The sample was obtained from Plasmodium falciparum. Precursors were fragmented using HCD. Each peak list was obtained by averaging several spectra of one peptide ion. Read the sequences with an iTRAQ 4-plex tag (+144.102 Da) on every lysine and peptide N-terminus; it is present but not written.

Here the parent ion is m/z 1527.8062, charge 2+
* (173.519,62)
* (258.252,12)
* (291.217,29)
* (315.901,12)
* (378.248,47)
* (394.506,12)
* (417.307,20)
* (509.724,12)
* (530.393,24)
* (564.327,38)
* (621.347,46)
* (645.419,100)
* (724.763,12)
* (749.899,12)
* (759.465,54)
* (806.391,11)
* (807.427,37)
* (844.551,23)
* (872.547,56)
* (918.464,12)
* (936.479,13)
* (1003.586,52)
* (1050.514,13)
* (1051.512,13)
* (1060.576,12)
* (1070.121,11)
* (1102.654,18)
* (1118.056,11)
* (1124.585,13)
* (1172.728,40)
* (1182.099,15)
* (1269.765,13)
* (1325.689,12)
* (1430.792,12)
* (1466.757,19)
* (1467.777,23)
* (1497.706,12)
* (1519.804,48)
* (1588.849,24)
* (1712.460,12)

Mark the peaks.
291.217 is y1, 378.248 is y2, 417.307 is b1, 530.393 is b2, 564.327 is y3, 621.347 is y4, 645.419 is b3, 759.465 is b4, 807.427 is y5, 844.551 is a5, 872.547 is b5, 918.464 is y6-H2O, 936.479 is y6, 1003.586 is b6, 1050.514 is y7, 1051.512 is y7 isotope, 1102.654 is b7, 1124.585 is b16++, 1466.757 is y10, 1467.777 is y10 isotope, 1588.849 is b11

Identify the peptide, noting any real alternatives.
KIDNLMVEELDGSKNEWGWSK
Conf.: 0.99

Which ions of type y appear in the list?
y1, y2, y3, y4, y5, y6, y7 and y10.

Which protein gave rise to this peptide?
Enolase (ENO, Q8IJN7), residues 89 to 109.